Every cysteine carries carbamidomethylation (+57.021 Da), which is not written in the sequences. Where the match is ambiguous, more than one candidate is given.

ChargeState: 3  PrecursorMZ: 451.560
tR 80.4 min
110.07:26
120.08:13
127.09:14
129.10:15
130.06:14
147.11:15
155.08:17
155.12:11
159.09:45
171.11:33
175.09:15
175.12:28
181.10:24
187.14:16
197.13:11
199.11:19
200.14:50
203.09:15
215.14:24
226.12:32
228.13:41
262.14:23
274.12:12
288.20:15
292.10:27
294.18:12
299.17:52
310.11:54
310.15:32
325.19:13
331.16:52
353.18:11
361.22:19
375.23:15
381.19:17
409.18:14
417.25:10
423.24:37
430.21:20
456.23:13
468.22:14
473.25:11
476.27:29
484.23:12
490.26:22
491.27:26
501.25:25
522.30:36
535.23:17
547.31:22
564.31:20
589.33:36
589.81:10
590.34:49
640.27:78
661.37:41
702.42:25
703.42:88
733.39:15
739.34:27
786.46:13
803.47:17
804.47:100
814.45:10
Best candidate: NLAMALVGDHPGAS
Chance of being right: 99%
PTMs: none
Formula: C57H93N17O19S
Monoisotopic mass: 1351.6554 Da
Explained intensity: 30%
Bond coverage: 8 of 13
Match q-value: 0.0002
Organism: Mycobacterium tuberculosis
Precursor neutral mass: 1351.658 Da
Stretches of unproven order: N1-L2, G8-D9, P11-S14
Ions assigned: 640.27 = y7; 310.11 = internal GDH; 299.17 = b3; 331.16 = y4; 200.14 = a2; 228.13 = b2; 226.12 = internal PGA; 739.34 = y8; 110.07 = immonium H; 501.25 = b5; 430.21 = b4; 409.18 = internal VGDH; 468.22 = y5; 274.12 = internal AMA; 484.23 = b5-NH3
Probable second peptide in the scan: ATHIVVWATLDK [z=3] - 147.11 = y1; 262.14 = y2; 310.15 = b3; 375.23 = y3; 423.24 = b4; 476.27 = y4; 522.30 = b5; 547.31 = y5; 733.39 = y6

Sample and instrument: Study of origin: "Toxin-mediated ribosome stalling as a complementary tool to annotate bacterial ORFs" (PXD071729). The origin of the sample is Mycobacterium tuberculosis H37Rv. Digestion protease: trypsin. Recorded on Orbitrap Eclipse.